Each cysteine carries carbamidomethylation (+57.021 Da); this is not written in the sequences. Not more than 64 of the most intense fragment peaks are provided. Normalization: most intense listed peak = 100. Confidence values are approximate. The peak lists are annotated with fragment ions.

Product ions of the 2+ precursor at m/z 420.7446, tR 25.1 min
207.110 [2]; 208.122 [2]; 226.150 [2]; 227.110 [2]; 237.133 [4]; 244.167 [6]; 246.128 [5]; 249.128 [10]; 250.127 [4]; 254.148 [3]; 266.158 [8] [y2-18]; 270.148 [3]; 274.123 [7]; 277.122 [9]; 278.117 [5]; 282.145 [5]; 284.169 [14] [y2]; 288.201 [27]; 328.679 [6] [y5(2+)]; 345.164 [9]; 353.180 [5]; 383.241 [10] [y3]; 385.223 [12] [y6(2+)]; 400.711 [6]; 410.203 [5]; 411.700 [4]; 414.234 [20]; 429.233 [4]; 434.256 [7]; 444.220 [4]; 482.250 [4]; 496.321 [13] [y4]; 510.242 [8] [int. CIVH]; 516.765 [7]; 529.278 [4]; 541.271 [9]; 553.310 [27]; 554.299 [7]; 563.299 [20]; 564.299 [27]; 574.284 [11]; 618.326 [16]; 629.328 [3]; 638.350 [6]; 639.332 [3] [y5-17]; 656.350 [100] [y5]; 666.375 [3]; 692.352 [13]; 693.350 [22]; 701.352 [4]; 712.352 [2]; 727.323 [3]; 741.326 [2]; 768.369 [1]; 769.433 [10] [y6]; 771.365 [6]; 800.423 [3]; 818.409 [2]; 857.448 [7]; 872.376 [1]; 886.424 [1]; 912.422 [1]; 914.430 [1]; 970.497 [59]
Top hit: ALCIVHK (0.90)
Modified residues: only the fixed ones; Theoretical neutral mass: 839.4687 Da; Bond coverage: 5 of 6; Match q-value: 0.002; Neutral mass: 839.475 Da; Order taken from the database: H6-K7

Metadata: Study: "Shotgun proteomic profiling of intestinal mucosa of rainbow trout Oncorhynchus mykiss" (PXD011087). The analysed material came from Oncorhynchus mykiss. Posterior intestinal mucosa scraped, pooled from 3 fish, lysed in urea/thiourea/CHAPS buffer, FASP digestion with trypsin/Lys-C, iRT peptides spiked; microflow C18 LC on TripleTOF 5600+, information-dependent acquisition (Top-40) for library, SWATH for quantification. The peptides come from proteins digested with trypsin. The instrument in this experiment was TripleTOF 5600.